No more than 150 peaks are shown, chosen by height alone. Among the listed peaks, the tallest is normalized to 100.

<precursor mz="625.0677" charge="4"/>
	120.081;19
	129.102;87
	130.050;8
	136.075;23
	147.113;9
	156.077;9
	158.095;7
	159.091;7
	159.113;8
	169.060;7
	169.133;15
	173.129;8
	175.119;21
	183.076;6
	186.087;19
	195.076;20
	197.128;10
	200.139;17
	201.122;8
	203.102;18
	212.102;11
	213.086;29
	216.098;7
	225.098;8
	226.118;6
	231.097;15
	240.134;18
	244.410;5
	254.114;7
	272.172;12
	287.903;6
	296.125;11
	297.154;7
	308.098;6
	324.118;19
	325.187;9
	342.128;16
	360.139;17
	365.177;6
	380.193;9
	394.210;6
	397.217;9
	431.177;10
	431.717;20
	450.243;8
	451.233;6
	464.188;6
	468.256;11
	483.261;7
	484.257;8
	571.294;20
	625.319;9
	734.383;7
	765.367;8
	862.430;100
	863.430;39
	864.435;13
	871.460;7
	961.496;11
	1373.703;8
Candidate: [Acetyl]-STEANIPNGKAPVQSVPGHSAHTR
Certainty: high, 90%
Runners-up: none
Modified residues: acetylation on the N-terminus | Molecular formula: C105H169N35O36 | Theoretical neutral mass: 2496.2469 Da | Precursor error: -2.1 ppm | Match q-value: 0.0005 | Source protein: Band 7 domain-containing protein (CNMCM8927_000280, A0AAN6BLU7) | Residues: 2-25
Matched peaks:
ion	m/z
y8	862.430
y8+i	863.430
b2-H2O	213.086
y1	175.119
y5	571.294
y8^2	431.717
a2	203.102
b3	360.139
b3-H2O	342.128
b2	231.097
y8+2i	864.435
int(PNGKA)	468.256
y9	961.496
b4	431.177
int(PNGK)	397.217
int(NIP)	325.187
b1	130.050
y7	765.367
y4	484.257

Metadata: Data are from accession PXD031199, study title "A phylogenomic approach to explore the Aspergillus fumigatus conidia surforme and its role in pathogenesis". Sample details: material: conidial surface peptides (trypsin shaving); medium: potato dextrose agar. The enzyme used for digestion was trypsin. The data come from Q Exactive HF.